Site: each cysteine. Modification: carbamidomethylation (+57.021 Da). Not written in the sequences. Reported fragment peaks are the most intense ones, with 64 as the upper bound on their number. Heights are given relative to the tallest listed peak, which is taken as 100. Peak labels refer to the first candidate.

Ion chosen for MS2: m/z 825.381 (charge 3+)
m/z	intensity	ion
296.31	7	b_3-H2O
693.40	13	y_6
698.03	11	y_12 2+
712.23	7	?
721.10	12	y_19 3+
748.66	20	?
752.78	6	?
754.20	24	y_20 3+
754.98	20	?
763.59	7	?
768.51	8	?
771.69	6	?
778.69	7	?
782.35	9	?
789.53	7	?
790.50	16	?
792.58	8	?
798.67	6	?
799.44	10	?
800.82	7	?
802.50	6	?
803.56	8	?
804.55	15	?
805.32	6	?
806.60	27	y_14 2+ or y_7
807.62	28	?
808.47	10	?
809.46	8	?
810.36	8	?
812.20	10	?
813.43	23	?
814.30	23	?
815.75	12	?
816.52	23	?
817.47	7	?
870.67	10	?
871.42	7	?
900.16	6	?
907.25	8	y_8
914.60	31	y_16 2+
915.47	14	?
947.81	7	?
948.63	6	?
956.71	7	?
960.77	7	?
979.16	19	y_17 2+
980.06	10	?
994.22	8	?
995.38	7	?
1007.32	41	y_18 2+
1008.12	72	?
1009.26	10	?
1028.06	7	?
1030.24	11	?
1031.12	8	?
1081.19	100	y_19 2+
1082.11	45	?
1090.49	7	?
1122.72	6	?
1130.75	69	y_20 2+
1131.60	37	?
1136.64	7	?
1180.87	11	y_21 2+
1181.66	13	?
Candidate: ITVFGESEGCRPFSTLMQDDGK (almost certain, 99%)
Formula: C105H164N28O37S2
Theoretical neutral mass: 2473.1254 Da
Share of listed intensity explained: 37%
Order taken from the database: S7-C10, R11-S14, T15-L16, M17-K22

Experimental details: The sample under study is from Magallana gigas. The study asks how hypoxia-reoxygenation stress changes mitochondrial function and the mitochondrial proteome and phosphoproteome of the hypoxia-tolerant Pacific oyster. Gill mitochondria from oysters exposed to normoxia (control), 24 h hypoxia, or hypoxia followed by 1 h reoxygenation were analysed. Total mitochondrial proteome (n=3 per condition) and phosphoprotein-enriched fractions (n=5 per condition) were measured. The sample: material: gill mitochondria; extract: phosphoprotein-enriched mitochondrial proteins. Digestion enzyme: trypsin. Fragment tolerance: 0.5 m/z.